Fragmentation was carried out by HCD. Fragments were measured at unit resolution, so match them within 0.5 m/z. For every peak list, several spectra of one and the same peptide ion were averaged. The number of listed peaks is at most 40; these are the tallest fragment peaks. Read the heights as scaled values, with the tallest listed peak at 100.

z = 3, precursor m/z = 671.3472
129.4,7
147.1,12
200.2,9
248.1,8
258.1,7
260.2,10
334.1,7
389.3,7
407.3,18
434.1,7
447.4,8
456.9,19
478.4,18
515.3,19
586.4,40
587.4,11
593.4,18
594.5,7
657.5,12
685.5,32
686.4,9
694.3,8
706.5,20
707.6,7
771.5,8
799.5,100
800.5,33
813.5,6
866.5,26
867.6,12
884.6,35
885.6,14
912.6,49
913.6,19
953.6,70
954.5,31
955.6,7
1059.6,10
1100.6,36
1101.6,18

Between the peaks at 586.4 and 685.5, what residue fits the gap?
The gap comes to 99.1. The residue that fits is valine (V), residue mass 99.1.

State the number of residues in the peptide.
It contains 17 residues.

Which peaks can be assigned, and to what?
147.1 [y1 +K], 260.2 [y2 +L], 407.3 [y3 +F], 478.4 [y4 +A], 593.4 [y5 +D], 706.5 [y6 +L], 866.5 [y7 +C(+57.02)], 434.1 [y7 2+], 953.6 [y8 +S], 1100.6 [y9 +F], 515.3 [b4], 586.4 [b5 +A], 685.5 [b6 +V], 799.5 [b7 +N], 912.6 [b8 +L], 456.9 [b8 2+], 1059.6 [b9 +F], 389.3 [y3-H2O], 657.5 [a6], 771.5 [a7], 587.4 [b5 13C], 594.5 [y5 13C], 686.4 [b6 13C], 707.6 [y6 13C], 800.5 [b7 13C], 867.6 [y7 13C], 913.6 [b8 13C], 954.5 [y8 13C], 1101.6 [y9 13C]

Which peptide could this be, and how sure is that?
TRQEAVNLFSC(+57.02)LDAFLK [99%]

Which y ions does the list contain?
y1, y2, y3, y4, y5, y6, y7, y8 and y9.

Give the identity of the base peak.
The peak at m/z 799.5 is b7: the first 7 residues (TRQEAVN), charge 1+.